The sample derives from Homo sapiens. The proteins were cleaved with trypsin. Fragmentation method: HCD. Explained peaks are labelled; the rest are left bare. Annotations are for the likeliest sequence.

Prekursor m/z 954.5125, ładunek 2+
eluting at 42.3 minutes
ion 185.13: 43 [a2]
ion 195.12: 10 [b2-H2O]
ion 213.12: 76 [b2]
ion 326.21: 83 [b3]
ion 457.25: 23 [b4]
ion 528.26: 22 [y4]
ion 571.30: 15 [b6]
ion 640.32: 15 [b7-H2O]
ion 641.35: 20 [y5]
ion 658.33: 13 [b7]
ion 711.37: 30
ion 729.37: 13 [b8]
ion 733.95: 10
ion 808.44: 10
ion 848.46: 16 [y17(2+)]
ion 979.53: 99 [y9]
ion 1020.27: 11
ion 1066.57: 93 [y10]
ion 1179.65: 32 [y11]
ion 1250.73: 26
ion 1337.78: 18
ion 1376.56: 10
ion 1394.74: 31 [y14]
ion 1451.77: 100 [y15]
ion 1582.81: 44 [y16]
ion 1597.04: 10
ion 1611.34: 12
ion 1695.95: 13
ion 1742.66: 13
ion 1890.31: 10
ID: [+42.0106]-AVLMGGSALSPAAVISHER, probability 0.90
Modified residues: acetylation on the N-terminus; Elemental formula: C82H138N24O26S; Share of listed intensity explained: 81%; Source protein: Thyroglobulin (TG, P01266); Species: Homo sapiens; Stretches of unproven order: A1-V2, P11-V14, S16-R19